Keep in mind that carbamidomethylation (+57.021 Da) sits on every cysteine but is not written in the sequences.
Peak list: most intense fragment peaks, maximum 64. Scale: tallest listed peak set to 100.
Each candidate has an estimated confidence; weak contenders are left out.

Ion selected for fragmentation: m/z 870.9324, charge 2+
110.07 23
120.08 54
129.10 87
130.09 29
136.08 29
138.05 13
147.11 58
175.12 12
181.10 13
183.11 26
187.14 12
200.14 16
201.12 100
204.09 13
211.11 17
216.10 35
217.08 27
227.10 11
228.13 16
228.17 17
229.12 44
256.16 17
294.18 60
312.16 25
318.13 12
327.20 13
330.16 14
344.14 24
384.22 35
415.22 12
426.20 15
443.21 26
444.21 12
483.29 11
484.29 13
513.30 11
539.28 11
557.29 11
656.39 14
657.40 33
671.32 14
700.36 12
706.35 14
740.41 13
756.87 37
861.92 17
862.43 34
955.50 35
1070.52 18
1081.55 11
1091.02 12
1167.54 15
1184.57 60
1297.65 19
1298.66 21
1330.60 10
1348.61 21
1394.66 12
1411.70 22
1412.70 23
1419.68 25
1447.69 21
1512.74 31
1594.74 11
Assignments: imm F 120.08 | y1-H2O 129.10 | y1-NH3 130.09 | imm Y 136.08 | y1 147.11 | int. NL-CO 200.14 | a2 201.12 | b2-H2O 211.11 | int. TN 216.10 | int. NL 228.13 | b2 229.12 | y2 294.18 | b3-H2O 312.16 | b3 330.16 | b4-H2O 426.20 | b4 444.21 | b5-H2O 539.28 | b5 557.29 | y11++ 706.35 | y12++ 756.87 | prec-H2O++ 861.92 | prec-H2O++ 13C 862.43 | y7 955.50 | y8 1070.52 | y9-NH3 1167.54 | y9 1184.57 | y10 1297.65 | y10 13C 1298.66 | b11-H2O 1330.60 | b11 1348.61 | y11-NH3 1394.66 | y11 1411.70 | y11 13C 1412.70 | a12 1419.68 | b12 1447.69 | y12 1512.74 | b13 1594.74
Peptide: EVTNLNDYRENVFK
Confidence in the match: 99%
Molecular formula: C76H117N21O26 | Precursor mass error: +1.4 ppm | Matched intensity: 70% | Backbone bonds with an ion: 9 of 13 | Measured neutral mass: 1739.850 Da | Cleavage: one end was not made by the enzyme | Residues whose order the peaks leave open: E1-V2, Y8-N11

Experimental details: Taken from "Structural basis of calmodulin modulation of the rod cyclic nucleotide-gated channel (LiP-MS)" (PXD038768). Species of origin: Bos taurus. Protease: trypsin. MS/MS on Orbitrap Exploris 480, fragmentation by HCD.